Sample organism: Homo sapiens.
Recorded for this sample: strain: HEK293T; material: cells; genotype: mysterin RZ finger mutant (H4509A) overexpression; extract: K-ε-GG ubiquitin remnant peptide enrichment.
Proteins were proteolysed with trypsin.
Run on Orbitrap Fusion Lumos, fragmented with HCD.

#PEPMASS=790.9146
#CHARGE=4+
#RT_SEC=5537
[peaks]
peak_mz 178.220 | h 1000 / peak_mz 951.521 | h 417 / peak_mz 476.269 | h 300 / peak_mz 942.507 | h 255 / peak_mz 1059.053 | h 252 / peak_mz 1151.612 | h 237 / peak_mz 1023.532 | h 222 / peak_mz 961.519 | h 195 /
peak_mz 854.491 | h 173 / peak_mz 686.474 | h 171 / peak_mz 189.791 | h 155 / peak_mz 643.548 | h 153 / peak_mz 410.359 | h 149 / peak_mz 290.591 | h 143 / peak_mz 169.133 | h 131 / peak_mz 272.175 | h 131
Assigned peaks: 272.175 is y2 +PR, 951.521 is y8, 476.269 is y8(2+), 1023.532 is y16(2+), 1059.053 is y17(2+) +A
Top hit: LMNETTAVALAYGIYK[GG]QDLPPLDEKPR
Confidence: 0.60